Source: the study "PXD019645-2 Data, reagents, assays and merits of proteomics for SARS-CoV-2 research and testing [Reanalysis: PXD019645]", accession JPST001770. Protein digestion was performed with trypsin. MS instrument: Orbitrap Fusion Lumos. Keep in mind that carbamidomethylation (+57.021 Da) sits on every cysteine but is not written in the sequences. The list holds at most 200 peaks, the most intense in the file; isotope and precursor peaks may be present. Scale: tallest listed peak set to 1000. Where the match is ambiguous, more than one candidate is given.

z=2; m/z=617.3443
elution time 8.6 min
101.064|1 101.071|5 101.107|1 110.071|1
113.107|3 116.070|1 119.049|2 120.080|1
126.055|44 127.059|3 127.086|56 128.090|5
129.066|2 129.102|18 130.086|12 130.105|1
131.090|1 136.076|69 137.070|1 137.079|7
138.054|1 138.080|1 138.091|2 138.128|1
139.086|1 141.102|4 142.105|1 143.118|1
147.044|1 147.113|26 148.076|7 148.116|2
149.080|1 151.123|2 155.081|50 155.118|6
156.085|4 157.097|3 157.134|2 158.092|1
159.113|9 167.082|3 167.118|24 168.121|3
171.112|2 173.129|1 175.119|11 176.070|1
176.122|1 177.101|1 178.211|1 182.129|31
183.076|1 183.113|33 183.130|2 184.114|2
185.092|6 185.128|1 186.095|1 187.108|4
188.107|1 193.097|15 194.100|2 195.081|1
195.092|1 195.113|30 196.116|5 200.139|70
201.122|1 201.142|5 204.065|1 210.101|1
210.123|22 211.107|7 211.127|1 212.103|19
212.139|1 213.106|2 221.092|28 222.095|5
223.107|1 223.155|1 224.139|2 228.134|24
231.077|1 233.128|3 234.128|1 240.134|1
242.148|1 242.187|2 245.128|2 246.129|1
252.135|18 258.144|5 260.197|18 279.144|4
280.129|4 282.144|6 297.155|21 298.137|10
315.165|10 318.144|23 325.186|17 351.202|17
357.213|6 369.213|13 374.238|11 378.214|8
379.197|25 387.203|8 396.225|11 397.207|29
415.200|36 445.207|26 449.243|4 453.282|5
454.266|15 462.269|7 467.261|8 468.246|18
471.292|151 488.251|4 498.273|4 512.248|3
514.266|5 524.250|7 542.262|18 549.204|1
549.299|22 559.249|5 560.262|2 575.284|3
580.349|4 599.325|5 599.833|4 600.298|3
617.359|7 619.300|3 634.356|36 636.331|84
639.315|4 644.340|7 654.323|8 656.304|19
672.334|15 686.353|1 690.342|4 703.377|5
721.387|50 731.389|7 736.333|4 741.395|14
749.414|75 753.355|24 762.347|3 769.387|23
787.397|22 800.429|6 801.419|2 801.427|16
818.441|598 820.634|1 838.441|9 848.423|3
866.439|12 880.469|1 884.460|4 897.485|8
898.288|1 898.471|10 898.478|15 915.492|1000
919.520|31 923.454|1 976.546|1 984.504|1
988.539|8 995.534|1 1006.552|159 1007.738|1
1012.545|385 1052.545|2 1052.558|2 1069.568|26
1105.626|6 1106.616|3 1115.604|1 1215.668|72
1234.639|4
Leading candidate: QVSVALSSSSIR [confident]
Calculated mass: 1232.6725 Da | Mass error: +1.3 ppm | Explained intensity: 16% | Residues whose order the peaks leave open: V4-A5, S9-I11
Peak assignments: a(1) = 101.071; y(1)-NH3 = 158.092; y(1) = 175.119; y(1) M+1 = 176.122; a(2) = 200.139; a(2) M+1 = 201.142; b(2)-H2O = 210.123; b(2)-NH3 = 211.107; b(2)-H2O M+1 = 211.127; b(2) = 228.134; b(3)-H2O = 297.155; b(3)-NH3 = 298.137; b(3) = 315.165; b(4)-H2O = 396.225; b(4)-NH3 = 397.207; y(4) = 462.269; b(5)-H2O = 467.261; b(5)-NH3 = 468.246; y(5) = 549.299; b(6)-H2O = 580.349; y(6)-NH3 = 619.300; y(6) = 636.331; y(7) = 749.414; y(9) = 919.520; y(10)-H2O = 988.539; y(10) = 1006.552; y(11) = 1105.626